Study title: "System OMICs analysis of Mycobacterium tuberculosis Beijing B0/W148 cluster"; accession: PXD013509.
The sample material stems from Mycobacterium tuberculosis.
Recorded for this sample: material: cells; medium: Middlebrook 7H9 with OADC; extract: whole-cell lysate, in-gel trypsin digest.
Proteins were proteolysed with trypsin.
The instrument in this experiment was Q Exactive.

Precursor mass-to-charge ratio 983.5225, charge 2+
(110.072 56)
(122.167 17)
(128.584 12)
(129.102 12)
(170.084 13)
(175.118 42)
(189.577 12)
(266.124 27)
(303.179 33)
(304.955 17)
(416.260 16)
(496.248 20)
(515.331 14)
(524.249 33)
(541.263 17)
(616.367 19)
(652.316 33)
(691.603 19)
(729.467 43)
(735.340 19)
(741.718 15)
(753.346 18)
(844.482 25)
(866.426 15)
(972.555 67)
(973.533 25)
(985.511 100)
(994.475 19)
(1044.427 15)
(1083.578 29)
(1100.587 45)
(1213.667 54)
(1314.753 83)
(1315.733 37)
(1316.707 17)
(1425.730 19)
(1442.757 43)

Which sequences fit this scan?
IDGTHQTLQGADLTVIGAR (confidence 0.99)

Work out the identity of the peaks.
* 110.072 = imm(H)
* 175.118 = y1+
* 266.124 = int(HQ)
* 303.179 = y3+
* 416.260 = y4+
* 496.248 = a5+
* 515.331 = y5+
* 524.249 = b5+
* 616.367 = y6+
* 652.316 = b6+
* 729.467 = y7+
* 735.340 = b7-H2O+
* 753.346 = b7+
* 844.482 = y8+
* 866.426 = b8+
* 972.555 = y10+
* 1083.578 = y11-NH3+
* 1100.587 = y11+
* 1213.667 = y12+
* 1314.753 = y13+